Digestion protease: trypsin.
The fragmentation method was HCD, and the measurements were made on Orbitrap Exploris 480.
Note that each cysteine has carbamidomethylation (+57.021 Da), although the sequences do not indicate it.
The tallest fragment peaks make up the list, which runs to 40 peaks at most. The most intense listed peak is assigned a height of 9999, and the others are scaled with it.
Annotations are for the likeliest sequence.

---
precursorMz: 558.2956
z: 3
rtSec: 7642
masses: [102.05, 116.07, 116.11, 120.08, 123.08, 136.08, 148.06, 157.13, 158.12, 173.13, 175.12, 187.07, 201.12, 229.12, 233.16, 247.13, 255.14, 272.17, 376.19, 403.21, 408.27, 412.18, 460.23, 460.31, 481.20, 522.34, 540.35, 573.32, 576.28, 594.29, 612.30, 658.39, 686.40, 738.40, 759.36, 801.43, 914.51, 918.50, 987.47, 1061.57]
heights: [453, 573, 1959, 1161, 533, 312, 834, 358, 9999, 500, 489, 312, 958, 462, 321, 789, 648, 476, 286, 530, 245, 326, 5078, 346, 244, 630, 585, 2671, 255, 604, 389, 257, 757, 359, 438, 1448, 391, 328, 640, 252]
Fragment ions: y4 = 460.23; y5 = 573.32; y7 = 801.43; Imm-F = 120.08; internal SI = 201.12; y6 = 686.40; y2-NH3 = 255.14; b10 = 987.47; b7-H2O = 594.29; y3 = 403.21; internal SI-CO = 173.13; y1 = 175.12; y2 = 272.17; internal ID = 229.12; b8 = 759.36; y8 = 914.51; b7 = 612.30; b5 = 412.18; b2 = 187.07; internal FID = 376.19; y9 = 1061.57; b6-H2O = 481.20
Possible sequences:
* ADGPASIFIDIIGMPR	0.99
Molecular formula: C75H121N19O22S
Monoisotopic mass: 1671.8654 Da
Mass error: -0.3 ppm
Bonds covered: 11 of 15
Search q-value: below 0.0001